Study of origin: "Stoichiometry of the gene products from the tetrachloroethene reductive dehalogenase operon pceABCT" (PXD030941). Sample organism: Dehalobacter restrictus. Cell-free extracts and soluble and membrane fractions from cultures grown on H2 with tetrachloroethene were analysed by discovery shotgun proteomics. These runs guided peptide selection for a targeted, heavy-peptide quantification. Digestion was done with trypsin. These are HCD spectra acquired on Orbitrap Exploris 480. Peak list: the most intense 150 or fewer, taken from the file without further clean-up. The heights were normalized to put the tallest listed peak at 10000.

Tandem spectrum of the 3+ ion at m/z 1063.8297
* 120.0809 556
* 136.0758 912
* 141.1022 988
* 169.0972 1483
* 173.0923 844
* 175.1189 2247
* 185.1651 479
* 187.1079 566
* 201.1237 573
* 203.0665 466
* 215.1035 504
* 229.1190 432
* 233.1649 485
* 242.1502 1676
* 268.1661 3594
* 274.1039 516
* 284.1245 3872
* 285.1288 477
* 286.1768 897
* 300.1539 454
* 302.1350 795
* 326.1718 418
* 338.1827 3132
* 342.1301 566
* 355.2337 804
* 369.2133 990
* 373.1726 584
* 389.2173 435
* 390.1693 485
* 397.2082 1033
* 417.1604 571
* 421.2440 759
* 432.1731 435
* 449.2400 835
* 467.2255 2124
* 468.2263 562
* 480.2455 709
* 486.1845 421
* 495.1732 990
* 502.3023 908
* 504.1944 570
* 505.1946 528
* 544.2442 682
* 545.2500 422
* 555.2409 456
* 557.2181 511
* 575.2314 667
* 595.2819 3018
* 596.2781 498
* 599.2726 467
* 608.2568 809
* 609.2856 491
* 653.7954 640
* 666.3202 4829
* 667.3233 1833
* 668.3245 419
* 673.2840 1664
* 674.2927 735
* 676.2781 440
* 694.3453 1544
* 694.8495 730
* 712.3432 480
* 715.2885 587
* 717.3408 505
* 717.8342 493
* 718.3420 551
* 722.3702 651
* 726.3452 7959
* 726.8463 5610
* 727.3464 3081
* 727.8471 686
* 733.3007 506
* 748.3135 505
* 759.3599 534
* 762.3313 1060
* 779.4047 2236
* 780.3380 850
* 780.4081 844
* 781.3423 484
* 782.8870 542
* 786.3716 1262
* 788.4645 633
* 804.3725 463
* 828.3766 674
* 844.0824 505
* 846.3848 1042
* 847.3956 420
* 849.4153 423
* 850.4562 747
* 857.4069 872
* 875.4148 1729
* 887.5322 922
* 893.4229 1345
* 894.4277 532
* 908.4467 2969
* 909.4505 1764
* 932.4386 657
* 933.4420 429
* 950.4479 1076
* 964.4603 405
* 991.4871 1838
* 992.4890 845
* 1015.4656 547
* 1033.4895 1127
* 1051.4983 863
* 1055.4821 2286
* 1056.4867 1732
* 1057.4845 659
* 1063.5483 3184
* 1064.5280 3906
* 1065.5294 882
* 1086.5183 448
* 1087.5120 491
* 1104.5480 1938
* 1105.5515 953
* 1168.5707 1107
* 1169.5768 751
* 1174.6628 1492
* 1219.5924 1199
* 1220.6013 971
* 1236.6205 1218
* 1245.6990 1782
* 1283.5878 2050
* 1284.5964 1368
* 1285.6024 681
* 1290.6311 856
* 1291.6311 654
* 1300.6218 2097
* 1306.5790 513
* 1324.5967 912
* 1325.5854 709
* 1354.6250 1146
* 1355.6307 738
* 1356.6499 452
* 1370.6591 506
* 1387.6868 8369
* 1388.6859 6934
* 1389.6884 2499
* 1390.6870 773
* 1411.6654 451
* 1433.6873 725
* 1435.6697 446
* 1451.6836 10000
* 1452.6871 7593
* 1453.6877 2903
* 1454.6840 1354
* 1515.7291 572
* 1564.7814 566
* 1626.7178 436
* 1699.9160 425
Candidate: ATIYTDDLGTASDVSDIPADLM[Oxidation]ELAQEYR
Conf.: 0.99
Chemical formula: C136H213N33O53S
Precursor mass error: -1.1 ppm
Explained intensity: 74%
Bond coverage: 21 of 28
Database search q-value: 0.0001
Organism: Dehalobacter restrictus
Precursor neutral mass: 3188.467 Da
Peak labels: 136.0758 [imm Y] | 141.1022 [int(PA-CO)] | 169.0972 [int(PA)] | 173.0923 [b2] | 175.1189 [y1] | 187.1079 [int(VS)] | 201.1237 [int(DL-CO)] | 203.0665 [int(SD)] | 215.1035 [int(DV)] | 229.1190 [int(DL)] | 268.1661 [b3-H2O] | 274.1039 [int(ASD)] | 284.1245 [int(PAD)] | 285.1288 [int(PAD) isotope] | 286.1768 [b3] | 300.1539 [int(ADL)] | 302.1350 [int(SDV)] | 326.1718 [int(DIP)] | 338.1827 [y2] | 373.1726 [int(ASDV)] | 390.1693 [int(LM[Oxidation]E)] | 397.2082 [int(DIPA)] | 417.1604 [int(DVSD)] | 421.2440 [a4] | 449.2400 [b4] | 467.2255 [y3] | 468.2263 [y3 isotope] | 495.1732 [int(YTDD)] | 505.1946 [int(DLM[Oxidation]E)] | 544.2442 [int(PADLM[Oxidation])] | 545.2500 [int(PADLM[Oxidation]) isotope] | 595.2819 [y4] | 666.3202 [y5] | 667.3233 [y5 isotope] | 668.3245 [y5 2nd isotope] | 673.2840 [int(PADLM[Oxidation]E)] | 674.2927 [int(PADLM[Oxidation]E) isotope] | 694.3453 [y12-CH4SO++] | 694.8495 [y12-CH4SO++ isotope] | 717.3408 [y12-H2O++] | 726.3452 [y12++] | 726.8463 [y12++ isotope] | 727.3464 [y12++ 2nd isotope] | 727.8471 [y12++ 3rd isotope] | 762.3313 [b7-H2O] | 779.4047 [y6] | 780.3380 [b7] | 780.4081 [y6 isotope] | 781.3423 [b7 isotope] | 782.8870 [y13++] | 875.4148 [b8-H2O] | 893.4229 [b8] | 894.4277 [b8 isotope] | 908.4467 [y7] | 909.4505 [y7 isotope] | 932.4386 [b9-H2O] | 933.4420 [b9-H2O isotope] | 950.4479 [b9] | 991.4871 [y8-CH4SO] | 992.4890 [y8-CH4SO isotope] | 1033.4895 [b10-H2O] | 1051.4983 [b10] | 1055.4821 [y8] | 1056.4867 [y8 isotope] | 1057.4845 [y8 2nd isotope] | 1168.5707 [y9] | 1169.5768 [y9 isotope] | 1219.5924 [y10-CH4SO] | 1220.6013 [y10-CH4SO isotope] | 1283.5878 [y10] | 1284.5964 [y10 isotope] | 1285.6024 [y10 2nd isotope] | 1290.6311 [y11-CH4SO] | 1291.6311 [y11-CH4SO isotope] | 1306.5790 [b13-H2O] | 1324.5967 [b13] | 1354.6250 [y11] | 1355.6307 [y11 isotope] | 1387.6868 [y12-CH4SO] | 1388.6859 [y12-CH4SO isotope] | 1389.6884 [y12-CH4SO 2nd isotope] | 1390.6870 [y12-CH4SO 3rd isotope] | 1451.6836 [y12] | 1452.6871 [y12 isotope] | 1453.6877 [y12 2nd isotope] | 1454.6840 [y12 3rd isotope] | 1564.7814 [y13]